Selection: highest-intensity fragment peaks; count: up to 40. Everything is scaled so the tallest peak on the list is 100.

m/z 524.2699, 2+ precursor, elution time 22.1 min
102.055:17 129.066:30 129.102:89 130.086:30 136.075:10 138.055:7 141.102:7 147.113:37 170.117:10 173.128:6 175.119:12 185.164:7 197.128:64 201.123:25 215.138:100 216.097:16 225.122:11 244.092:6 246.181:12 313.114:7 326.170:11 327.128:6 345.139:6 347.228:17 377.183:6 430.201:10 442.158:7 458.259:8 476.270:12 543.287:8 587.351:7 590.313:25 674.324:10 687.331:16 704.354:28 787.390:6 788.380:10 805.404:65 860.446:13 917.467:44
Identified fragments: a1 (102.055); y1-H2O (129.102); y1-NH3 (130.086); y1 (147.113); internal TV-CO (173.128); internal TV (201.123); a2 (215.138); internal TN (216.097); b2-H2O (225.122); internal NE (244.092); y2 (246.181); b3-H2O (326.170); internal NET-H2O (327.128); internal NET (345.139); y3 (347.228); y4-H2O (458.259); y4 (476.270); y5 (590.313); y6-NH3 (687.331); y6 (704.354); y7-H2O (787.390); y7-NH3 (788.380); y7 (805.404)
Potential peptides:
1) EITNNETVK (very strong)
Chemical formula: C43H74N12O18
Mass error: +0.8 ppm
Backbone bonds with an ion: 7 of 8
Order not shown by the fragments: E1-I2

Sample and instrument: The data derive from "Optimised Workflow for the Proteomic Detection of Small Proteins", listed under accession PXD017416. The specimen is from Bacillus subtilis subsp. subtilis str. 168. Cells sonicated; optional small-protein enrichment on 8.5 nm pore styrene-divinylbenzene resin; TCEP/iodoacetamide; digestion with trypsin, Lys-C or Arg-C (RapiGest in main experiment); C18 tips; nanoLC C18 20 cm; top20 CID on Orbitrap Elite or top10 HCD on Q Exactive. Recorded for this sample: strain: 168 trp+; material: cells (intracellular proteins); extract: Lys-C digest; method: Q Exactive, HCD. The peptides result from digestion with trypsin. Fragmentation used: HCD.